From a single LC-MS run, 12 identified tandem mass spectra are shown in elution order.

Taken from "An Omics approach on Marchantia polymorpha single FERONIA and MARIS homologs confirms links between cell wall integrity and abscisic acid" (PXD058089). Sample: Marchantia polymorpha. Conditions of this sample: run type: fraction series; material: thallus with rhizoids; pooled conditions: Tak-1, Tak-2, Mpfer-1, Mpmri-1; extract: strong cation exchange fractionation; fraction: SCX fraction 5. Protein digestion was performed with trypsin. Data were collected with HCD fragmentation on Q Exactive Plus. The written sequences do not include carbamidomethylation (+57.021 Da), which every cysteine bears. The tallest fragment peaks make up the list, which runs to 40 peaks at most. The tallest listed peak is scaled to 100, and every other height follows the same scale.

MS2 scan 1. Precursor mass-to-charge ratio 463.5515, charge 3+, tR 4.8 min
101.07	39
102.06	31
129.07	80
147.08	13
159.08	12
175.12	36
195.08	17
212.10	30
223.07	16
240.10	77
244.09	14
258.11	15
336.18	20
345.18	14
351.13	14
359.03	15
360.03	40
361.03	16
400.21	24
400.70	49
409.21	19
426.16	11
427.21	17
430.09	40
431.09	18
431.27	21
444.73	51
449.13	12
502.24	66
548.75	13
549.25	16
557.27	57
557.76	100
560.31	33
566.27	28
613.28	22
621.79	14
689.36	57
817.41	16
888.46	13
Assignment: EQQDAQEEQKR, confident
Modifications: none | Formula: C54H89N19O24 | Protein: Uncharacterized protein (AXG93_1520s1100, A0A176VH90) | Location: 37-47 | Species: Marchantia polymorpha
Fragment annotation: 101.07 = imm. Q; 102.06 = a1; 175.12 = y1; 240.10 = b2-H2O; 244.09 = int. QD; 258.11 = b2; 336.18 = y5-H2O^2; 345.18 = y5^2; 400.21 = y6-H2O^2; 400.70 = y6-NH3^2; 409.21 = y6^2; 431.27 = y3; 444.73 = y7^2; 502.24 = y8^2; 557.27 = y9-H2O^2; 557.76 = y9-NH3^2; 560.31 = y4; 566.27 = y9^2; 621.79 = y10-NH3^2; 689.36 = y5; 817.41 = y6; 888.46 = y7

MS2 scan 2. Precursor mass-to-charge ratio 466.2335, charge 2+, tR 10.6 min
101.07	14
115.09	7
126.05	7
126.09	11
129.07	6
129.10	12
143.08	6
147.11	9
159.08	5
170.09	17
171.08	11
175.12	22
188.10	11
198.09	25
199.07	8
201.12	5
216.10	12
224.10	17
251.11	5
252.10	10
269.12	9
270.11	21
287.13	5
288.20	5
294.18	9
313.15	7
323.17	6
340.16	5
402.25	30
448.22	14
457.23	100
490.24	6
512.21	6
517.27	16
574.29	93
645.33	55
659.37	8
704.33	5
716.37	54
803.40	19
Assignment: QSAAGDNLR, confident
Modifications: none | Formula: C36H62N14O15
Fragment annotation: 101.07 = a1; 115.09 = int. AA-CO; 129.07 = int. AG; 143.08 = int. AA; 159.08 = int. SA; 175.12 = y1; 188.10 = a2; 198.09 = b2-H2O; 199.07 = b2-NH3; 216.10 = b2; 269.12 = b3-H2O; 270.11 = b3-NH3; 287.13 = b3; 288.20 = y2; 323.17 = y6^2; 340.16 = b4-H2O; 402.25 = y3; 457.23 = parent-H2O^2; 512.21 = b6-H2O; 517.27 = y4; 574.29 = y5; 645.33 = y6; 716.37 = y7; 803.40 = y8

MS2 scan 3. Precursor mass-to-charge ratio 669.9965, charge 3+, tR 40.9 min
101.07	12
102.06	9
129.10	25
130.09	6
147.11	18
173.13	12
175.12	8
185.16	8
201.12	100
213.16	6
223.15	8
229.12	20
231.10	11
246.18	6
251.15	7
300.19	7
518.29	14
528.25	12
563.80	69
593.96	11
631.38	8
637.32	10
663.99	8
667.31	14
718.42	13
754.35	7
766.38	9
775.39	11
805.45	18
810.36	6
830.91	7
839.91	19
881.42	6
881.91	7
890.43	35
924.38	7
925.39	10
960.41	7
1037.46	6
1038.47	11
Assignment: DLTEEEKDDKSSLSGQVK, confident
Modifications: none | Formula: C82H138N22O36
Fragment annotation: 101.07 = imm. Q; 102.06 = imm. E; 129.10 = y1-H2O; 130.09 = y1-NH3; 147.11 = y1; 201.12 = a2; 229.12 = b2; 231.10 = int. TE; 246.18 = y2; 518.29 = y5; 593.96 = y16^3; 631.38 = y6; 663.99 = parent-H2O^3; 718.42 = y7; 766.38 = y14-H2O^2; 775.39 = y14^2; 805.45 = y8; 830.91 = y15-H2O^2; 839.91 = y15^2; 881.42 = y16-H2O^2; 881.91 = b16^2; 890.43 = y16^2; 960.41 = b8

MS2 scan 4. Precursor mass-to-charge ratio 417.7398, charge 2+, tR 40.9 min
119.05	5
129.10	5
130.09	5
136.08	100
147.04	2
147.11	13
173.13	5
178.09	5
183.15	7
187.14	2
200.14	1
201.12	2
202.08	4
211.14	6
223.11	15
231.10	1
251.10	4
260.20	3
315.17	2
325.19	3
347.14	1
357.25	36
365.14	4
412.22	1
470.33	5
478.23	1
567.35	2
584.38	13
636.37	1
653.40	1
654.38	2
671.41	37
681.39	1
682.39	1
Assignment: YSNLPIK, confident
Modifications: none | Formula: C39H63N9O11
Fragment annotation: 129.10 = y1-H2O; 130.09 = y1-NH3; 136.08 = imm. Y; 147.11 = y1; 183.15 = int. LP-CO; 202.08 = int. SN; 211.14 = int. LP; 223.11 = a2; 251.10 = b2; 260.20 = y2; 315.17 = int. SNL; 325.19 = int. NLP; 347.14 = b3-H2O; 357.25 = y3; 365.14 = b3; 412.22 = int. SNLP; 470.33 = y4; 478.23 = b4; 567.35 = y5-NH3; 584.38 = y5; 653.40 = y6-H2O; 654.38 = y6-NH3; 671.41 = y6

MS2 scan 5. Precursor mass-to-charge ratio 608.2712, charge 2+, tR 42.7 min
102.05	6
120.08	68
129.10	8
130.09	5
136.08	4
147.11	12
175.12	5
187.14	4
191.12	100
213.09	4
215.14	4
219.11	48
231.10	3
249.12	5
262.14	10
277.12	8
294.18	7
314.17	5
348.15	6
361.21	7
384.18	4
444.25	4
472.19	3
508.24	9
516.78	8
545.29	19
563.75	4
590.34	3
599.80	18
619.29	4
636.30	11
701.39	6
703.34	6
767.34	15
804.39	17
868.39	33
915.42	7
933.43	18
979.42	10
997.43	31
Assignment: AFETMQM(ox)VDK, confident
Modifications: oxidation on M7 | Formula: C51H82N12O18S2
Fragment annotation: 102.05 = imm. E; 120.08 = imm. F; 129.10 = y1-H2O; 130.09 = y1-NH3; 147.11 = y1; 191.12 = a2; 213.09 = int. ET-H2O; 219.11 = b2; 231.10 = int. ET; 249.12 = int. FE-CO; 262.14 = y2; 277.12 = int. FE; 348.15 = b3; 361.21 = y3; 384.18 = y6^2; 508.24 = y4; 563.75 = y9-H2O^2; 636.30 = y5; 703.34 = y6-CH4SO; 767.34 = y6; 804.39 = y7-CH4SO; 868.39 = y7; 933.43 = y8-CH4SO; 979.42 = y8-H2O; 997.43 = y8

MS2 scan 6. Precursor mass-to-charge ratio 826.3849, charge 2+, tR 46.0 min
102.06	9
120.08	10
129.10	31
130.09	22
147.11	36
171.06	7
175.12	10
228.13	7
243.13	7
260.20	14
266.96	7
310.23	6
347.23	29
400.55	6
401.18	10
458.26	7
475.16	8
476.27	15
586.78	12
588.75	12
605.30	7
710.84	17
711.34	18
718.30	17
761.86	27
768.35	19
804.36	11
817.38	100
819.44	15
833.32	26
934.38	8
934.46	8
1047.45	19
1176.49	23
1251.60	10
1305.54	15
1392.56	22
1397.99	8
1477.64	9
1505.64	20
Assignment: ERDTTDDTLEESLK, confident
Modifications: none | Formula: C66H110N18O31
Fragment annotation: 102.06 = a1; 129.10 = y1-H2O; 130.09 = y1-NH3; 147.11 = y1; 243.13 = int. LE; 260.20 = y2; 347.23 = y3; 401.18 = b3; 458.26 = y4-H2O; 476.27 = y4; 588.75 = b10^2; 605.30 = y5; 718.30 = b6; 761.86 = y13^2; 817.38 = parent-H2O^2; 819.44 = y7; 833.32 = b7; 934.38 = b8; 934.46 = y8; 1047.45 = b9; 1176.49 = b10; 1251.60 = y11; 1305.54 = b11; 1392.56 = b12; 1505.64 = b13

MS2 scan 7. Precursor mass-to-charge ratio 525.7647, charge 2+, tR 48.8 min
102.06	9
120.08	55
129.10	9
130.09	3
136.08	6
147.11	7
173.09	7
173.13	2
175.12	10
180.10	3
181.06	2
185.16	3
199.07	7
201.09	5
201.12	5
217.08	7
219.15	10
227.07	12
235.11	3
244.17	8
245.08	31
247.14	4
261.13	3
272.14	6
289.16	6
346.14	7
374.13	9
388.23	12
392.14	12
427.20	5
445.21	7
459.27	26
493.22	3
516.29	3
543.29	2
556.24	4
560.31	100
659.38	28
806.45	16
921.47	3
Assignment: EDFVTAVNR, confident
Modifications: none | Formula: C45H71N13O16 | Protein: Ubiquinone biosynthesis monooxygenase COQ6, mitochondrial (COQ6, A0A176VVT1) | Location: 1094-1102 | Species: Marchantia polymorpha
Fragment annotation: 102.06 = a1; 120.08 = imm. F; 173.09 = int. TA; 173.13 = int. VT-CO; 175.12 = y1; 201.12 = int. VT; 217.08 = a2; 219.15 = int. FV-CO; 227.07 = b2-H2O; 245.08 = b2; 247.14 = int. FV; 272.14 = y2-NH3; 289.16 = y2; 374.13 = b3-H2O; 388.23 = y3; 392.14 = b3; 459.27 = y4; 543.29 = y5-NH3; 560.31 = y5; 659.38 = y6; 806.45 = y7; 921.47 = y8

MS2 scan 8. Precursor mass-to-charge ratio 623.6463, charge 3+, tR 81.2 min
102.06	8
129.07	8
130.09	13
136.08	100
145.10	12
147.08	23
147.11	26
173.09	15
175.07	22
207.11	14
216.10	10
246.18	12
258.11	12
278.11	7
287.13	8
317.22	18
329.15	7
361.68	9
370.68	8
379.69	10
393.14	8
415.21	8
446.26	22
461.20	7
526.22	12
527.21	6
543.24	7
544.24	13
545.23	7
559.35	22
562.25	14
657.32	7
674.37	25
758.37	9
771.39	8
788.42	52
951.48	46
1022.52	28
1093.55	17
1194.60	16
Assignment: SSTANTLTAAYNDIEAVK, confident
Modifications: none | Formula: C79H129N21O31 | Protein: glutamate-1-semialdehyde 2,1-aminomutase (MARPO_0094s0038, A0A2R6WG96) | Location: 228-245 | Species: Marchantia polymorpha
Fragment annotation: 102.06 = imm. E; 130.09 = y1-NH3; 136.08 = imm. Y; 145.10 = int. TA-CO; 147.08 = a2; 147.11 = y1; 173.09 = int. TA; 175.07 = b2; 216.10 = int. NT; 246.18 = y2; 258.11 = b3-H2O; 278.11 = int. YN; 287.13 = int. TAN; 317.22 = y3; 329.15 = b4-H2O; 393.14 = int. YND; 446.26 = y4; 461.20 = b5; 544.24 = b6-H2O; 545.23 = b6-NH3; 559.35 = y5; 562.25 = b6; 657.32 = b7-H2O; 674.37 = y6; 758.37 = b8-H2O; 771.39 = y7-NH3; 788.42 = y7; 951.48 = y8; 1022.52 = y9; 1093.55 = y10; 1194.60 = y11

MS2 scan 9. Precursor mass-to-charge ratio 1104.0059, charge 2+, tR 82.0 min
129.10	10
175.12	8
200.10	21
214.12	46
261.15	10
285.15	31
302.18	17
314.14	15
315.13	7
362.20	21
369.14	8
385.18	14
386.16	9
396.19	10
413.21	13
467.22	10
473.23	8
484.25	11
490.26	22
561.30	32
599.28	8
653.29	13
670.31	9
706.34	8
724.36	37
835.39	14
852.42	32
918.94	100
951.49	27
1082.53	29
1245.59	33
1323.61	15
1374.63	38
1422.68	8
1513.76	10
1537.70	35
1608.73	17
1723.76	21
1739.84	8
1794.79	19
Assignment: VNAQADAYEYMVQYAQTNK, confident
Modifications: none | Formula: C96H143N25O33S
Fragment annotation: 129.10 = y1-H2O; 200.10 = int. AQ; 214.12 = b2; 261.15 = y2; 285.15 = b3; 314.14 = int. NAQ; 362.20 = y3; 385.18 = int. NAQA; 386.16 = int. AQAD; 396.19 = b4-NH3; 413.21 = b4; 467.22 = b5-NH3; 473.23 = y4-NH3; 484.25 = b5; 490.26 = y4; 561.30 = y5; 599.28 = b6; 653.29 = b7-NH3; 670.31 = b7; 706.34 = y6-H2O; 724.36 = y6; 835.39 = y7-NH3; 852.42 = y7; 951.49 = y8; 1082.53 = y9; 1245.59 = y10; 1374.63 = y11; 1537.70 = y12; 1608.73 = y13; 1723.76 = y14; 1794.79 = y15

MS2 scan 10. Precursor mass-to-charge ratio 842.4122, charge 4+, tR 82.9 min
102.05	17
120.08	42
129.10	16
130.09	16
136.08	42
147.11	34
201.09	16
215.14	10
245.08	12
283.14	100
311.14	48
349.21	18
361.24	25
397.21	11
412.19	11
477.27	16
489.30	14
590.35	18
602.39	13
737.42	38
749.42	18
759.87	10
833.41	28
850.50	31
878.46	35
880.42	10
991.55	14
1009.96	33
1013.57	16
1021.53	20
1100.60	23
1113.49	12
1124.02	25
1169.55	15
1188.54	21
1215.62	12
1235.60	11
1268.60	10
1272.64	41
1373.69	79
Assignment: GDSPVEAPKEEPKPTPEDDLDELEM(ox)LQTLK, probable
Modifications: oxidation on M25 | Formula: C144H232N34O56S | Protein: Uncharacterized protein (AXG93_1712s1150, A0A176VYW6) | Location: 663-692 | Species: Marchantia polymorpha
Fragment annotation: 102.05 = imm. E; 129.10 = y1-H2O; 130.09 = y1-NH3; 147.11 = y1; 361.24 = y3; 397.21 = int. PVEA; 489.30 = y4; 602.39 = y5; 749.42 = y6; 878.46 = y7; 991.55 = y8; 1009.96 = b19^2; 1124.02 = b21^2; 1188.54 = b22^2; 1235.60 = y10

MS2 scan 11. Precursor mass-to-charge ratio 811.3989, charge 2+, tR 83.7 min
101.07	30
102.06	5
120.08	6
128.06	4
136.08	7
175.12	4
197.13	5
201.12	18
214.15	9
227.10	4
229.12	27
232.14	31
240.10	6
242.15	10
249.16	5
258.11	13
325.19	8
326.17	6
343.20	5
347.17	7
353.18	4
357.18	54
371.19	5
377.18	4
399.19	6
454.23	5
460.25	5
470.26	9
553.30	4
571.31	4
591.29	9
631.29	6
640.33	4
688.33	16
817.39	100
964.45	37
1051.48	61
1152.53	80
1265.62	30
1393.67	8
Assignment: VEQLTSFPEMLDGR, confident
Modifications: none | Formula: C70H112N18O24S
Fragment annotation: 101.07 = imm. Q; 102.06 = imm. E; 120.08 = imm. F; 175.12 = y1; 201.12 = a2; 214.15 = int. QL-CO; 227.10 = int. PE; 229.12 = b2; 232.14 = y2; 240.10 = int. EQ-H2O; 242.15 = int. QL; 258.11 = int. EQ; 325.19 = int. QLT-H2O; 343.20 = int. QLT; 347.17 = y3; 353.18 = int. EQL-H2O; 357.18 = b3; 371.19 = int. EQL; 460.25 = y4; 470.26 = b4; 553.30 = b5-H2O; 571.31 = b5; 591.29 = y5; 640.33 = b6-H2O; 688.33 = y12-H2O^2; 817.39 = y7; 964.45 = y8; 1051.48 = y9; 1152.53 = y10; 1265.62 = y11; 1393.67 = y12

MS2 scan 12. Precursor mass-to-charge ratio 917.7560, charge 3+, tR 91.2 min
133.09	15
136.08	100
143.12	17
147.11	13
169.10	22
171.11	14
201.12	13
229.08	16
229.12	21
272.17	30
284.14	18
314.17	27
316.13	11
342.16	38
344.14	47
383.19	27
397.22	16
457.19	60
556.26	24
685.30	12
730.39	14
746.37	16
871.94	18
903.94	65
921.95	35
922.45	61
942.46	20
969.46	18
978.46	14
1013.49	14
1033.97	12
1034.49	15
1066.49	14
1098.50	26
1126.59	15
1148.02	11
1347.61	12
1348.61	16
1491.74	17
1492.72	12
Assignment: (ac)-ADIDVEEMPM(ox)APHMLAPDMVVEPR, confident
Modifications: acetylation on the N-terminus and oxidation on M10 | Formula: C117H187N29O39S4 | Protein: Eukaryotic translation initiation factor 3 subunit B (AXG93_2646s1190, A0A176W7B0) | Location: 2-25 | Species: Marchantia polymorpha
Fragment annotation: 169.10 = int. AP; 201.12 = int. DI-CO; 229.08 = b2; 229.12 = int. DI; 272.17 = y2; 314.17 = a3; 316.13 = int. PM(ox)A; 342.16 = b3; 344.14 = int. DID; 457.19 = b4; 556.26 = b5; 685.30 = b6; 730.39 = y6; 746.37 = y13^2; 871.94 = y16-CH4SO^2; 903.94 = y16^2; 942.46 = y8; 969.46 = y17^2; 1013.49 = y9; 1033.97 = y18^2; 1098.50 = y19^2; 1126.59 = y10; 1148.02 = y20^2; 1491.74 = y13